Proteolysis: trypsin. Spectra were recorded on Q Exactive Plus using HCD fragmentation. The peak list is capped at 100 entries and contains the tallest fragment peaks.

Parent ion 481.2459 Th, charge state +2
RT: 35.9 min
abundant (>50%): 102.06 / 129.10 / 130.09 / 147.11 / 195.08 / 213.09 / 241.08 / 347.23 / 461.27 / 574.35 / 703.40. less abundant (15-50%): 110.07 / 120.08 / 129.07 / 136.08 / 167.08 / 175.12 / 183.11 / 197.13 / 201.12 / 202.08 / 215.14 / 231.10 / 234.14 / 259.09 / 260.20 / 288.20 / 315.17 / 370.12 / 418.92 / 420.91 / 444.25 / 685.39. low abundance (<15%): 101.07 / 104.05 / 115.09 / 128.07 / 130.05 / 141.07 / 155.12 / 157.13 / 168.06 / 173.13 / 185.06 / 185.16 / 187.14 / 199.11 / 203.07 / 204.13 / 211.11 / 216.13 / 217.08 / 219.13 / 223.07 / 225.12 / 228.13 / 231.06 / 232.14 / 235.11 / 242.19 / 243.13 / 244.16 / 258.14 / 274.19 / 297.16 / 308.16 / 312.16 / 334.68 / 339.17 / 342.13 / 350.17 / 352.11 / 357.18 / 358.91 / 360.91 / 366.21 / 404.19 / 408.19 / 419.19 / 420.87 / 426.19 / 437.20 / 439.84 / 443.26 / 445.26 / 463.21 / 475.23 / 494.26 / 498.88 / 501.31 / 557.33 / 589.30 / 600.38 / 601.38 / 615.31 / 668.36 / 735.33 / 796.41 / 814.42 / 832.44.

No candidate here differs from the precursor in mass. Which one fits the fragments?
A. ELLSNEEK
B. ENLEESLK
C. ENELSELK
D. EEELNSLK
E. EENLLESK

EEELNSLK, listed as D. A count of matched b and y ions gives 4 for A, 5 for B, 3 for C, 8 for D and 5 for E.

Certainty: good, 95%
Next best: EEEISNLK [speculative, 5%]
Annotation (top candidate):
147.11,y1
260.20,y2
347.23,y3
461.27,y4
574.35,y5
703.40,y6
832.44,y7
259.09,b2
129.10,y1-H2O
130.09,y1-NH3
242.19,y2-H2O
443.26,y4-H2O
444.25,y4-NH3
557.33,y5-NH3
685.39,y6-H2O
814.42,y7-H2O
241.08,b2-H2O
370.12,b3-H2O
102.06,a1
231.10,a2
173.13,SL-CO internal
183.11,SL-H2O internal
201.12,SL internal
202.08,NS internal
215.14,EL-CO internal
225.12,EL-H2O internal
228.13,LN internal
243.13,EL internal
297.16,LNS-H2O internal
315.17,LNS internal
339.17,ELN-H2O internal
357.18,ELN internal